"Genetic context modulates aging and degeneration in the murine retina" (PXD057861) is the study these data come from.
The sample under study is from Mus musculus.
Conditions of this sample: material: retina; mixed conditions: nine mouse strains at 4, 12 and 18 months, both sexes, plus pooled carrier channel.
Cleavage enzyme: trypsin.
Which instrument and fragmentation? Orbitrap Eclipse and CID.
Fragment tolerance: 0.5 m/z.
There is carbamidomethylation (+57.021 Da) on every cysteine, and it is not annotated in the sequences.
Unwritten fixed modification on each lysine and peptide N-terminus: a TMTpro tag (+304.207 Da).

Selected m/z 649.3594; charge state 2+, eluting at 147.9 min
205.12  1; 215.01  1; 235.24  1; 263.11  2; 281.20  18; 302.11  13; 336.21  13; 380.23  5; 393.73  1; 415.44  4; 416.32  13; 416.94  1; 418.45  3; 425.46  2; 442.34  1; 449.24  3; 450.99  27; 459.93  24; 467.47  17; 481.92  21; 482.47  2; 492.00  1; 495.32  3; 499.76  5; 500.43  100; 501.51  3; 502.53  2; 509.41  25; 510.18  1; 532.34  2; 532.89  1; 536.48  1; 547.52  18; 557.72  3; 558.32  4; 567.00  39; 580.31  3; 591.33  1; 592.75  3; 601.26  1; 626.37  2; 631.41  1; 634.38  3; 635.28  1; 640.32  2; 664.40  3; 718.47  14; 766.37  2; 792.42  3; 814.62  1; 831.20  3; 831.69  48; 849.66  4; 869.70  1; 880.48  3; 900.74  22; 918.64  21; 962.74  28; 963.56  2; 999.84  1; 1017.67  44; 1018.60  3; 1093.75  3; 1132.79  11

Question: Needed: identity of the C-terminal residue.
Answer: Residue: phenylalanine (F).

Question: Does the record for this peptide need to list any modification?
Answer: No, none to report.

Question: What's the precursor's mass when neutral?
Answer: From (m/z − 1.00728) × 2 we get 1296.704 Da.

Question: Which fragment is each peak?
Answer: 281.20 [y2]; 380.23 [y3]; 418.45 [b1]; 449.24 [y4-H2O]; 467.47 [y4]; 532.34 [b2]; 580.31 [y5]; 718.47 [b3]; 831.69 [b4]; 880.48 [y7]; 900.74 [b5-H2O]; 918.64 [b5]; 1017.67 [b6]; 1018.60 [b6 isotope]; 1132.79 [b7]

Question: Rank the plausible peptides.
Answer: LNWLSVDF (confidence 99%)

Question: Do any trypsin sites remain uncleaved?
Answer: No missed cleavages.